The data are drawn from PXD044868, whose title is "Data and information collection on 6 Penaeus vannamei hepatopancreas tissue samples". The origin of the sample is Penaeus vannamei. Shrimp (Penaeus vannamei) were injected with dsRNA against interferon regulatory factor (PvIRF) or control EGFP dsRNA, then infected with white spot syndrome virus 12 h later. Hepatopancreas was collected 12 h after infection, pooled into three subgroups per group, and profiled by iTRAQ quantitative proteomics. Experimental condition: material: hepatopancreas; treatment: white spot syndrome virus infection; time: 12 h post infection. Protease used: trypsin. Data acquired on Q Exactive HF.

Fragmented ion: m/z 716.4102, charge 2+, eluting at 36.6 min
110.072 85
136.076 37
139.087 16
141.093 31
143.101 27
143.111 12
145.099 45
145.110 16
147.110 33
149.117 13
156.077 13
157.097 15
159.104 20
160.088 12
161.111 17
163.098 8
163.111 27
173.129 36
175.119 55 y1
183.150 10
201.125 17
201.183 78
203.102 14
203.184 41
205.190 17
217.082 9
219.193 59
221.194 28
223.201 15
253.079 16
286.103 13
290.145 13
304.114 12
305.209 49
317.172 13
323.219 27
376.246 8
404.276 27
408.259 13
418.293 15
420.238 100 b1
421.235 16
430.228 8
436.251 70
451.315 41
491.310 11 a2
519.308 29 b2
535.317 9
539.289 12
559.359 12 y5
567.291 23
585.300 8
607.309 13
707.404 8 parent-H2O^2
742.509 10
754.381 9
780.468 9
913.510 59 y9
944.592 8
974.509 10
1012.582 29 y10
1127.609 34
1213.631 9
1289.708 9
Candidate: (+304.21)-DVPGAEAIISR (prob. 90%)
Mods: an iTRAQ 8-plex tag on the N-terminus; Monoisotopic mass: 1430.8036 Da; Precursor mass error: +1.6 ppm; Cleavages seen: 4 of 10; From protein: Putative spectrin beta chain, non-erythrocytic 2 isoform X1 (C7M84_022168, A0A423U7J3); Position in protein: 3293-3303; Species: Penaeus vannamei; Precursor neutral mass: 1430.806 Da